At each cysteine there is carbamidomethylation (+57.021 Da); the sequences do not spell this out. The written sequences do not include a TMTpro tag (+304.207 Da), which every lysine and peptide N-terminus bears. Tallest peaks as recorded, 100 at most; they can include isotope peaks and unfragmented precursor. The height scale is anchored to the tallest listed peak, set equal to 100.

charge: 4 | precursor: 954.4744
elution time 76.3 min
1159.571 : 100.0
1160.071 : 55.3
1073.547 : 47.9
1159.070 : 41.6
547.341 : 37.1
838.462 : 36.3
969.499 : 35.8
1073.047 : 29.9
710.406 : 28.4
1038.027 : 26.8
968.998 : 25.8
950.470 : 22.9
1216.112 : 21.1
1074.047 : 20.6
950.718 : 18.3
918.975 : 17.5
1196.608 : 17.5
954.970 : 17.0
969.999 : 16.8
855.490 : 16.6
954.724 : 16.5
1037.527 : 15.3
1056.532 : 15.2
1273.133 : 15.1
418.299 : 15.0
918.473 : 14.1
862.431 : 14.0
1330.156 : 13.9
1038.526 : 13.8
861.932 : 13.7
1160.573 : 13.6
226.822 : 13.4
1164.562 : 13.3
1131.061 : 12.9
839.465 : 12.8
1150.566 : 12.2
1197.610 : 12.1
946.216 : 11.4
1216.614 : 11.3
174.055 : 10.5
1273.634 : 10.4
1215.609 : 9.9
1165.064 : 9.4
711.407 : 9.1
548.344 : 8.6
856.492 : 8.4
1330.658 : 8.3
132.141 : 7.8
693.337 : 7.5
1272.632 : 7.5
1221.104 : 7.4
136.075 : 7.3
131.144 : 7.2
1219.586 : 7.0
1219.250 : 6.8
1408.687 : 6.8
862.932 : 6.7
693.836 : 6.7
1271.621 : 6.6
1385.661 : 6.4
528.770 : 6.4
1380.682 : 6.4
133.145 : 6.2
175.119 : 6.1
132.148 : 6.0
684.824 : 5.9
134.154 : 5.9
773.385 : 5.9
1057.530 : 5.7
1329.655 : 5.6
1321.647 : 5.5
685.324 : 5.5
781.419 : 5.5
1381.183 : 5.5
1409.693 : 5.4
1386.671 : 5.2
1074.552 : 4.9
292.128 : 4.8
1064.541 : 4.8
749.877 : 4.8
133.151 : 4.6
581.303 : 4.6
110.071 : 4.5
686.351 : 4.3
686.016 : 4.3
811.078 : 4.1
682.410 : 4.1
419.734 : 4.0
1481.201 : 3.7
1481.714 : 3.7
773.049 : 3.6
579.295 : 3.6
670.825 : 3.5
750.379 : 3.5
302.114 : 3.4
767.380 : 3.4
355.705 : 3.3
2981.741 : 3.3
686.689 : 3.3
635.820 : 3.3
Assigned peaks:
175.12	y1 +R
581.30	y5
781.42	y7 +SL
1196.61	y11
1408.69	y13 +PD
861.93	y16^2 +GTR
918.47	y17^2 +I
969.00	y18^2 +T
1037.53	y19^2 +H
1073.05	y20^2 +A
1159.07	y22^2 +GD
773.05	y22^3
1215.61	y23^2 +I
1272.63	y24^2 +N
1329.66	y25^2 +N
418.30	b1 +L
547.34	b2 +E
710.41	b3 +Y
838.46	b4 +Q
1056.53	b5 +W(+31.99)
1271.62	b7 +TN
1385.66	b8 +N
1150.57	y22-17^2
682.41	a3
292.13	int YQ
110.07	Imm-H
136.08	Imm-Y
131.14	reporter ion
132.14	reporter ion
132.15	reporter ion
133.15	reporter ion
133.15	reporter ion
134.15	reporter ion
548.34	b2 13C
711.41	b3 13C
773.39	y22^3 13C
839.47	b4 13C
862.43	y16^2 13C
862.93	y16^2 13C2
918.98	y17^2 13C
969.50	y18^2 13C
970.00	y18^2 13C2
1038.03	y19^2 13C
1038.53	y19^2 13C2
1057.53	b5 13C
1073.55	y20^2 13C
1074.05	y20^2 13C2
1074.55	y20^2 13C3
1159.57	y22^2 13C
1160.07	y22^2 13C2
1160.57	y22^2 13C3
1197.61	y11 13C
1216.11	y23^2 13C
1216.61	y23^2 13C2
1273.13	y24^2 13C
1273.63	y24^2 13C2
1330.16	y25^2 13C
1330.66	y25^2 13C2
1386.67	b8 13C
1409.69	y13 13C
First choice: LEYQW(+31.99)TNNIGDAHTIGTRPDNGMLSLGVSYR
Reliability: 90%
Not ruled out: none close
Formula: C159[13C]7H257N45[15N]2O54S; Precursor error: -0.5 ppm; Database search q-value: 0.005; Order not shown by the fragments: G10-D11, G16-R18, P19-D20, N21-L24, S25-L26, G27-Y30

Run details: Peptides were generated by digestion with trypsin. Note that the instrument was Orbitrap Fusion Lumos.